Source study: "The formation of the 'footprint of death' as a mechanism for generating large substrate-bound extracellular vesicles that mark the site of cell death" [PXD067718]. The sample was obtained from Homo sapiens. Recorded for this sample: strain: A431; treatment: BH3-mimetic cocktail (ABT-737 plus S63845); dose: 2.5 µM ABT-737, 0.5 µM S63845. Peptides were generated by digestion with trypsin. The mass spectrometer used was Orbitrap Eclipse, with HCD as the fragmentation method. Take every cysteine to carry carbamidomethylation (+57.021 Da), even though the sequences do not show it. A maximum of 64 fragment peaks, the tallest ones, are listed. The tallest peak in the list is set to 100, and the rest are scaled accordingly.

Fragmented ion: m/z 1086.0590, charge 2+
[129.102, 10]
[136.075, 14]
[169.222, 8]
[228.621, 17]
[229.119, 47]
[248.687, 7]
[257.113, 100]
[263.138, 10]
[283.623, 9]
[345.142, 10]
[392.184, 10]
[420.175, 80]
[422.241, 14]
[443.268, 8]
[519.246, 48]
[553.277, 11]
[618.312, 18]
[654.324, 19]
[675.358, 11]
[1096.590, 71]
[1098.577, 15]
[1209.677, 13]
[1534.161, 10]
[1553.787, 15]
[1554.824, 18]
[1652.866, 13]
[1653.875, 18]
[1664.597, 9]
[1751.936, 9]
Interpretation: [Acetyl]-DVYVVTDQIPVFVTMFQK
How sure: 85%
PTMs: acetylation on the N-terminus
Share of listed intensity explained: 82%
Backbone bonds with an ion: 9 of 17
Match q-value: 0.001
Protein's organism: Homo sapiens
Neutral mass: 2170.103 Da
Identified fragments: b2 (257.113); b3 (420.175); y9 (1096.590); b4 (519.246); a2 (229.119); y5 (654.324); y14 isotope (1653.875); b5 (618.312); y13 (1553.787); y3 (422.241); Imm-Y (136.075); y10 (1209.677); y14 (1652.866); y4 (553.277); a3 (392.184); VY internal (263.138); y1-H2O (129.102); TDQ internal (345.142); y15 (1751.936)